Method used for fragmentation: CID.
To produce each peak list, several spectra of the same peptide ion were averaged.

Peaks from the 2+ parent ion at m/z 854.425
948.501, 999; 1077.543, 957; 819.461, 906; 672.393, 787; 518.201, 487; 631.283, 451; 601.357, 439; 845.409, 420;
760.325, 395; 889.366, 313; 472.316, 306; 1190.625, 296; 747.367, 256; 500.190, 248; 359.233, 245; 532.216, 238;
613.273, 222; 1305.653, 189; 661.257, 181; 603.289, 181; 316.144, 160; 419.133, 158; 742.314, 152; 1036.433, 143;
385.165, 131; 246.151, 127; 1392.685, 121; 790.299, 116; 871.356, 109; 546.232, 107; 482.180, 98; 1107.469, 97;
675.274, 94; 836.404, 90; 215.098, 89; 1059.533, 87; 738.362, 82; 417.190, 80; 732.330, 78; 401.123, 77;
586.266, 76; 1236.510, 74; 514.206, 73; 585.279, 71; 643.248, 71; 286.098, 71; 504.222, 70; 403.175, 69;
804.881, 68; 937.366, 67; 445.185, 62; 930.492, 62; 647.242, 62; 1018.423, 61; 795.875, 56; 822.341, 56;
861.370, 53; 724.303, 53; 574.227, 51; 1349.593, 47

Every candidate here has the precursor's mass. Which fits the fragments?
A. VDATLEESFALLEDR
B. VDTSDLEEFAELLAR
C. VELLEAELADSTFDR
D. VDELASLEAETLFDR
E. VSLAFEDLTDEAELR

B (VDTSDLEEFAELLAR).

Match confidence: confident
Peak annotations: 215.098 is b2; 246.151 is y2; 316.144 is b3; 359.233 is y3; 385.165 is b4-18; 403.175 is b4; 417.190 is int TSDL; 419.133 is int DTSD; 445.185 is int SDLE; 472.316 is y4; 500.190 is b5-18; 518.201 is b5; 601.357 is y5; 603.289 is a6; 613.273 is b6-18; 631.283 is b6; 672.393 is y6; 732.330 is a7; 738.362 is y13-18^2+; 742.314 is b7-18; 747.367 is y13^2+; 760.325 is b7; 795.875 is y14-18^2+; 804.881 is y14^2+; 819.461 is y7; 845.409 is precursor-18^2+; 861.370 is a8; 871.356 is b8-18; 889.366 is b8; 930.492 is y8-18; 948.501 is y8; 1018.423 is b9-18; 1036.433 is b9; 1059.533 is y9-18; 1077.543 is y9; 1107.469 is b10; 1190.625 is y10; 1236.510 is b11; 1305.653 is y11; 1349.593 is b12; 1392.685 is y12